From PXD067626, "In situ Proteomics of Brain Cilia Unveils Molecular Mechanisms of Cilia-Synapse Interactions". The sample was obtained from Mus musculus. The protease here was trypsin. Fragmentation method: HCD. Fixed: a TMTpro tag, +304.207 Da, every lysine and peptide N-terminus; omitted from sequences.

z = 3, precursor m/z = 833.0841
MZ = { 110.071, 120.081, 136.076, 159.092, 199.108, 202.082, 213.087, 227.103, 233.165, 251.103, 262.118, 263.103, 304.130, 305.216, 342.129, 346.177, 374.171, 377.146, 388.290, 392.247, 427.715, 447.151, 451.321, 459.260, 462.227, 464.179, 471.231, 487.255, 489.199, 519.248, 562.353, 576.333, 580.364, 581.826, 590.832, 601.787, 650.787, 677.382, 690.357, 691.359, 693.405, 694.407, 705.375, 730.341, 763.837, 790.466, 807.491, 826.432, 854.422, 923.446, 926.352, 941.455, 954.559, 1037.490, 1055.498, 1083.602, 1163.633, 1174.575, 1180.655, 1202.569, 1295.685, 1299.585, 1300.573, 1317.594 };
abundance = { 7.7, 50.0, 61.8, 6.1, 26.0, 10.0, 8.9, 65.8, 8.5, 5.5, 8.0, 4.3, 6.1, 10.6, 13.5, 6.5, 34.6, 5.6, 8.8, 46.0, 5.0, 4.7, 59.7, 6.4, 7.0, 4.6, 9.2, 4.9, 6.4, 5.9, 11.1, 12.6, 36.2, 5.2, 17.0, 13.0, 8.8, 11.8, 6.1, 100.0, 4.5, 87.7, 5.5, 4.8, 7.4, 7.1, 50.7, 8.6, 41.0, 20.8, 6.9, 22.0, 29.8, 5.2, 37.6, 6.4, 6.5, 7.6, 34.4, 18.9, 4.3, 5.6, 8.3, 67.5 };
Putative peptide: SPSDYSNFDPEFLNEK, probability 0.99
Modified residues: only the fixed ones
Formula: C100[13C]14H167N21[15N]4O37
Intensity explained: 89%
Bonds covered: 14 of 15
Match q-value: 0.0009
Protein: Protein kinase C delta type (Prkcd, P28867)
Location: 624-639
Species: Mus musculus
Order not fixed by the main ion series: P2-S3
Assigned peaks:
120.081: Imm-F
136.076: Imm-Y
199.108: int PE-CO
202.082: int SN
213.087: int DP
227.103: int PE
251.103: int YS
262.118: int NF
263.103: int FD
305.216: cleaved tag
342.129: int DPE
374.171: int PEF
377.146: int NFD
392.247: b1+
451.321: y1+
464.179: int SNFD
487.255: int PEFL
489.199: int FDPE
562.353: y2-H2O+
576.333: b3+
580.364: y2+
581.826: y7-H2O++
590.832: y7++
677.382: y3-NH3+
691.359: b4+
694.407: y3+
730.341: int PEFLNE
790.466: y4-NH3+
807.491: y4+
826.432: a5+
854.422: b5+
923.446: b6-H2O+
941.455: b6+
954.559: y5+
1037.490: b7-H2O+
1055.498: b7+
1083.602: y6+
1163.633: y7-NH3+
1174.575: a8+
1180.655: y7+
1202.569: b8+
1295.685: y8+
1299.585: b9-H2O+
1300.573: b9-NH3+
1317.594: b9+